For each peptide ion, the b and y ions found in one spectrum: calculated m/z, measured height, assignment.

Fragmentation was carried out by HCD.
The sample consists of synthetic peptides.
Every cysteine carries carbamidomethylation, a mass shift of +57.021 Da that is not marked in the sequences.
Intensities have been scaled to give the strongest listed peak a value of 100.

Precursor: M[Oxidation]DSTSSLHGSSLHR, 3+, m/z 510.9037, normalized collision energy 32
```text
1080.554 : 4 <y10+>
993.522 : 4 <y9+>
906.490 : 5 <y8+>
793.406 : 44 <y7+>
738.297 : 1 <b7+>
692.334 : 40 <y13++>
656.347 : 100 <y6+>
634.821 : 67 <y12++>
599.326 : 17 <y5+>
591.305 : 44 <y11++>
540.781 : 59 <y10++>
512.294 : 10 <y4+>
497.265 : 23 <y9++>
453.749 : 11 <y8++>
438.182 : 1 <b8++>
425.262 : 4 <y3+>
397.207 : 64 <y7++>
350.102 : 5 <b3+>
312.178 : 7 <y2+>
263.070 : 26 <b2+>
175.119 : 20 <y1+>
```

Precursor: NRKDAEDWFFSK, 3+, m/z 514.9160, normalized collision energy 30
```text
1162.528 : 3 <b9+>
1015.459 : 7 <b8+>
958.430 : 11 <y7+>
829.388 : 99 <y6+>
714.849 : 31 <y11++>
714.361 : 76 <y5+>
655.302 : 2 <b10++>
585.310 : 22 <b5+>
581.767 : 4 <b9++>
528.282 : 100 <y4+>
514.273 : 22 <b4+>
508.233 : 8 <b8++>
415.198 : 14 <y6++>
399.246 : 4 <b3+>
381.213 : 62 <y3+>
357.684 : 17 <y5++>
293.159 : 6 <b5++>
264.644 : 11 <y4++>
257.640 : 3 <b4++>
234.145 : 47 <y2+>
147.113 : 21 <y1+>
```

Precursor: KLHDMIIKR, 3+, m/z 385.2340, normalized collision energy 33
```text
912.508 : 1 <y7+>
775.449 : 45 <y6+>
660.423 : 22 <y5+>
625.313 : 5 <b5+>
529.382 : 26 <y4+>
513.300 : 6 <y8++>
494.272 : 11 <b4+>
456.758 : 31 <y7++>
416.298 : 59 <y3+>
379.245 : 3 <b3+>
330.715 : 2 <y5++>
303.214 : 29 <y2+>
265.195 : 2 <y4++>
247.640 : 6 <b4++>
242.186 : 4 <b2+>
175.119 : 100 <y1+>
```

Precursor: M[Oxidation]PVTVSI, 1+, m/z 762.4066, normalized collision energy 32
```text
631.312 : 10 <b6+>
615.371 : 7 <y6+>
544.280 : 19 <b5+>
445.212 : 47 <b4+>
419.250 : 5 <y4+>
344.164 : 100 <b3+>
318.202 : 3 <y3+>
245.095 : 57 <b2+>
219.134 : 16 <y2+>
132.102 : 2 <y1+>
```

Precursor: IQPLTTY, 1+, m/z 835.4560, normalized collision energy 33
```text
654.382 : 34 <b6+>
594.313 : 100 <y5+>
553.334 : 3 <b5+>
497.261 : 5 <y4+>
452.287 : 4 <b4+>
384.177 : 27 <y3+>
339.203 : 17 <b3+>
283.129 : 16 <y2+>
242.150 : 39 <b2+>
182.081 : 25 <y1+>
```

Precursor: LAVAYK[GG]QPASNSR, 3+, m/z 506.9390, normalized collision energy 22
```text
1001.512 : 2 <y8+>
888.494 : 7 <b7+>
759.374 : 13 <y7+>
703.363 : 30 <y12++>
667.844 : 100 <y11++>
631.316 : 85 <y6+>
618.310 : 62 <y10++>
582.791 : 46 <y9++>
534.263 : 14 <y5+>
528.795 : 2 <b9++>
518.297 : 6 <b5+>
501.260 : 25 <y8++>
463.226 : 20 <y4+>
444.751 : 7 <b7++>
380.721 : 1 <b6++>
380.191 : 2 <y7++>
376.194 : 2 <y3+>
355.234 : 7 <b4+>
316.162 : 36 <y6++>
284.197 : 15 <b3+>
262.151 : 1 <y2+>
185.128 : 48 <b2+>
```

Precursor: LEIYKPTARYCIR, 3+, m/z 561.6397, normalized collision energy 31
```text
785.414 : 31 <y12++>
720.893 : 97 <y11++>
664.351 : 100 <y10++>
611.297 : 2 <y4+>
582.819 : 38 <y9++>
519.281 : 34 <b4+>
518.771 : 53 <y8++>
356.218 : 8 <b3+>
243.134 : 54 <b2+>
175.119 : 5 <y1+>
```

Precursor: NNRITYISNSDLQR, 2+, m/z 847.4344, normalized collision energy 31
```text
1309.675 : 12 <y11+>
1278.607 : 62 <b11+>
1196.591 : 25 <y10+>
1095.543 : 12 <y9+>
932.480 : 12 <y8+>
875.473 : 25 <b7+>
819.396 : 25 <y7+>
416.262 : 100 <y3+>
385.194 : 25 <b3+>
175.119 : 62 <y1+>
```

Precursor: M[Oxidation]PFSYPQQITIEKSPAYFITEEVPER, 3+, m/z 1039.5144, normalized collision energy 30
```text
1794.891 : 3 <y15+>
1666.815 : 11 <b14+>
1665.848 : 9 <y14+>
1537.753 : 49 <y13+>
1450.721 : 100 <y12+>
1436.724 : 11 <y24++>
1363.190 : 17 <y23++>
1353.668 : 11 <y11+>
1322.645 : 3 <b11+>
1319.674 : 20 <y22++>
1282.631 : 24 <y10+>
1238.142 : 82 <y21++>
1209.561 : 3 <b10+>
1189.616 : 7 <y20++>
1125.586 : 3 <y19++>
1119.568 : 44 <y9+>
1108.513 : 9 <b9+>
1061.557 : 9 <y18++>
1005.015 : 10 <y17++>
995.429 : 9 <b8+>
972.500 : 43 <y8+>
954.491 : 3 <y16++>
897.949 : 10 <y15++>
882.437 : 2 <b15++>
867.371 : 9 <b7+>
859.416 : 71 <y7+>
833.911 : 18 <b14++>
833.428 : 18 <y14++>
769.380 : 10 <y13++>
758.368 : 27 <y6+>
725.864 : 10 <y12++>
642.259 : 23 <b5+>
629.325 : 20 <y5+>
500.283 : 28 <y4+>
479.196 : 18 <b4+>
401.214 : 47 <y3+>
392.164 : 48 <b3+>
304.162 : 2 <y2+>
245.095 : 38 <b2+>
175.119 : 17 <y1+>
```

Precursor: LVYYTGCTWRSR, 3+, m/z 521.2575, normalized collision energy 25
```text
724.841 : 8 <y11++>
675.306 : 100 <y10++>
593.775 : 16 <y9++>
512.243 : 10 <y8++>
461.719 : 2 <y7++>
376.223 : 1 <b3+>
213.160 : 10 <b2+>
```

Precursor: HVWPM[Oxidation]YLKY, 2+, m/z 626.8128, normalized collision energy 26
```text
1115.559 : 13 <y8+>
1071.544 : 2 <b8+>
1016.491 : 81 <y7+>
943.449 : 59 <b7+>
733.359 : 2 <y5+>
667.302 : 19 <b5+>
586.324 : 6 <y4+>
472.228 : 4 <b7++>
423.214 : 31 <b3+>
415.686 : 9 <b6++>
334.155 : 11 <b5++>
310.176 : 39 <y2+>
237.135 : 100 <b2+>
182.081 : 7 <y1+>
```

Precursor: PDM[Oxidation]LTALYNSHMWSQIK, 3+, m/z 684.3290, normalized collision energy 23
```text
977.464 : 57 <y16++>
921.439 : 29 <b8+>
919.950 : 57 <y15++>
896.395 : 14 <b15++>
846.432 : 57 <y14++>
792.407 : 29 <y6+>
789.890 : 100 <y13++>
758.375 : 29 <b7+>
739.366 : 71 <y12++>
703.848 : 29 <y11++>
661.367 : 29 <y5+>
647.306 : 43 <y10++>
630.290 : 29 <b11++>
508.753 : 14 <y8++>
473.206 : 43 <b4+>
360.122 : 57 <b3+>
260.197 : 14 <y2+>
213.087 : 29 <b2+>
147.113 : 29 <y1+>
```

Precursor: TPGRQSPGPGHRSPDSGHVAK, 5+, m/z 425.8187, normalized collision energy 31
```text
897.442 : 8 <y9+>
836.401 : 8 <b17++>
810.410 : 12 <y8+>
793.395 : 5 <y16++>
781.395 : 6 <b8+>
764.374 : 9 <b15++>
749.879 : 22 <y15++>
713.358 : 9 <y7+>
701.353 : 77 <y14++>
672.842 : 85 <y13++>
642.993 : 23 <y19+++>
627.321 : 22 <b6+>
624.316 : 85 <y12++>
598.331 : 41 <y6+>
595.805 : 33 <y11++>
538.929 : 4 <b16+++>
527.275 : 31 <y10++>
511.299 : 12 <y5+>
509.919 : 6 <b15+++>
500.255 : 45 <y15+++>
468.238 : 29 <b10++>
467.904 : 40 <y14+++>
454.277 : 17 <y4+>
449.225 : 71 <y9++>
448.897 : 96 <y13+++>
416.546 : 9 <y12+++>
410.215 : 6 <b12+++>
405.709 : 12 <y8++>
397.539 : 15 <y11+++>
391.201 : 4 <b8++>
317.218 : 56 <y3+>
314.164 : 8 <b6++>
299.669 : 45 <y6++>
270.648 : 8 <b5++>
256.153 : 6 <y5++>
227.642 : 28 <y4++>
218.150 : 100 <y2+>
199.108 : 14 <b2+>
147.113 : 91 <y1+>
```